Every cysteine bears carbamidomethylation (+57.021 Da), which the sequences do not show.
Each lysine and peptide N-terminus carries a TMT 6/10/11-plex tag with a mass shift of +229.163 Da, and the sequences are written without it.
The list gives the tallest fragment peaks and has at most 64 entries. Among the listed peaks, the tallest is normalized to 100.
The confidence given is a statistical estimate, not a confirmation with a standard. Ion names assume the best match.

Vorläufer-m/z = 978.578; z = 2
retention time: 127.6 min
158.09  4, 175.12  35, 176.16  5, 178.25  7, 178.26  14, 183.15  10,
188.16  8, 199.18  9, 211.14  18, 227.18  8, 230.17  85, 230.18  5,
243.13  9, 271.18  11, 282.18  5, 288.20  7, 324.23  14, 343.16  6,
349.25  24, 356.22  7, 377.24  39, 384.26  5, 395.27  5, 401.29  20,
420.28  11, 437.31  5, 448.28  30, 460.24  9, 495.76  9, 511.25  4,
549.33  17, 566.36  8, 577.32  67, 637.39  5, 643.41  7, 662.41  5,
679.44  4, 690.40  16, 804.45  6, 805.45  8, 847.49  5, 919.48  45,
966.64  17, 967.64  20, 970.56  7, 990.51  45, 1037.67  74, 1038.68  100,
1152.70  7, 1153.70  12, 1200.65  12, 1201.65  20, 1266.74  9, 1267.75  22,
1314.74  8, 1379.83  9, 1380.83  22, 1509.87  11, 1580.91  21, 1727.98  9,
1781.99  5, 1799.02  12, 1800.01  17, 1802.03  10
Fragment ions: 158.09 = y1-NH3; 175.12 = y1; 183.15 = int. PL-CO; 199.18 = int. LI-CO; 211.14 = int. PL; 227.18 = int. LI; 230.17 = cleaved tag; 243.13 = int. EI; 271.18 = y2-NH3; 282.18 = int. APL; 288.20 = y2; 324.23 = int. PLI; 343.16 = int. IND; 349.25 = a1; 356.22 = int. ILE; 377.24 = b1; 384.26 = y3-NH3; 395.27 = int. APLI; 401.29 = y3; 420.28 = a2; 437.31 = int. PLIL; 448.28 = b2; 549.33 = a3; 566.36 = int. PLILE; 577.32 = b3; 643.41 = y5; 662.41 = a4; 679.44 = int. PLILEL; 690.40 = b4; 804.45 = b5; 919.48 = b6; 966.64 = y8; 967.64 = y8+i; 990.51 = b7; 1037.67 = y9; 1152.70 = y10; 1200.65 = b9; 1266.74 = y11; 1379.83 = y12
Leading candidate: FAEINDAPLILELIR (99%)
Calculated mass: 1955.1295 Da
Intensity explained: 67%
Cleavages seen: 12 of 14
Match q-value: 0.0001
Taxon: Desulfitobacterium hafniense
Observed mass: 1955.141 Da
Stretches of unproven order: P8-L9, L11-E12

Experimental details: This one is from Desulfitobacterium hafniense DCB-2. Conditions of this sample: strain: DCB-2; material: cells; extract: OFF-Gel peptide fraction; fraction: 01. The peptides come from proteins digested with trypsin. Instrument: Orbitrap Fusion Lumos, HCD.